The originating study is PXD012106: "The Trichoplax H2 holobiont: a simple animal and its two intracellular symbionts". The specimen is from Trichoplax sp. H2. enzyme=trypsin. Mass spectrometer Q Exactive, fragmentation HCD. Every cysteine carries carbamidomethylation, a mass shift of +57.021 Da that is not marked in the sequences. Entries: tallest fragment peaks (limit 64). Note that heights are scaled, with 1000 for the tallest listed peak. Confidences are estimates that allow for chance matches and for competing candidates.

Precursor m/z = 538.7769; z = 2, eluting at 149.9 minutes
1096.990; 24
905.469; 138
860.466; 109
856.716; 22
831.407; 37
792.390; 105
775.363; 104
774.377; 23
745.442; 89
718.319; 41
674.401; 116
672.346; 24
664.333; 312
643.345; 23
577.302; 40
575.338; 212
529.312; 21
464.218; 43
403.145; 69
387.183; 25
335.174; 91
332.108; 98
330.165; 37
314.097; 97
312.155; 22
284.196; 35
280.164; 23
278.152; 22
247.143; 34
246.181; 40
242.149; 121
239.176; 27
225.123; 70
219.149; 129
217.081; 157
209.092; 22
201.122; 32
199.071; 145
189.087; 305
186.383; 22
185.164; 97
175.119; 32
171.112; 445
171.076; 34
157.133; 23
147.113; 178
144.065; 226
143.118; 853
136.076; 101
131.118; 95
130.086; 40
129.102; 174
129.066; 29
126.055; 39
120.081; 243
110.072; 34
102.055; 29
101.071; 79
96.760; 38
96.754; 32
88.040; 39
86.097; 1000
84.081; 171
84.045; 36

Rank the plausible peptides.
DTDAVSELVK, 99%

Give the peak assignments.
y1 147.113, y2 246.181, y5 575.338, y6 674.401, y7 745.442, y8 860.466, b2 217.081, b3 332.108, b4 403.145, y1-H2O 129.102, y1-NH3 130.086, b2-H2O 199.071, b3-H2O 314.097, a1 88.040, a2 189.087, SEL-H2O internal 312.155, SEL internal 330.165, immonium E-H2O 84.045, immonium K-NH3 84.081, immonium L/I 86.097, immonium E 102.055
Probable co-eluting peptide: AVLQSLEGMK, 2+, precursor 538.29. Ions: b2 171.112, y2 278.152, b3 284.196, y3 335.174, y4 464.218, y5 577.302, y6 664.333, y7 792.390, y8 905.469